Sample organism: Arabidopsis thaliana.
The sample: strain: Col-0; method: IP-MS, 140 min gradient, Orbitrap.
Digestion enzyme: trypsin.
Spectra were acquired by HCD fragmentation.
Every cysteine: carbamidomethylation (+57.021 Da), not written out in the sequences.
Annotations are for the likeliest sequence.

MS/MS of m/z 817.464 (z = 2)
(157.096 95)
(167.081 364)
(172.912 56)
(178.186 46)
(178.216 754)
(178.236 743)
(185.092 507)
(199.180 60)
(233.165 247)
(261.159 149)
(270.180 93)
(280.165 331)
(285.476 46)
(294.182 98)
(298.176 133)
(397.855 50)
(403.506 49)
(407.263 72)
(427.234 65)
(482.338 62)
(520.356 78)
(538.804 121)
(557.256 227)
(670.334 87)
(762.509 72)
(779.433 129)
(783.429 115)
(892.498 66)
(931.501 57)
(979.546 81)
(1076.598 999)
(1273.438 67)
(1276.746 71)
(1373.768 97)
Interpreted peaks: {"y2 +FK": 294.182, "y3 +L": 407.263, "y4 +I": 520.356, "y7 +SGD": 779.433, "y9 +SL": 979.546, "y10 +P": 1076.598, "y10^2": 538.804, "y13 +PSI": 1373.768, "b2 +FL": 261.159, "b4-H2O": 427.234, "a2": 233.165, "int LPS-H2O": 280.165, "int LPS": 298.176, "int PSLSGD": 557.256}
What it could be:
1) FLPSIPSLSGDILFK (99%)
PTMs: none
Formula: C79H124N16O21
Calculated monoisotopic mass: 1632.9127 Da
Share of listed intensity explained: 45%
Cleavages seen: 7 of 14
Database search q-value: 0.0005
Termini: one end was not made by the enzyme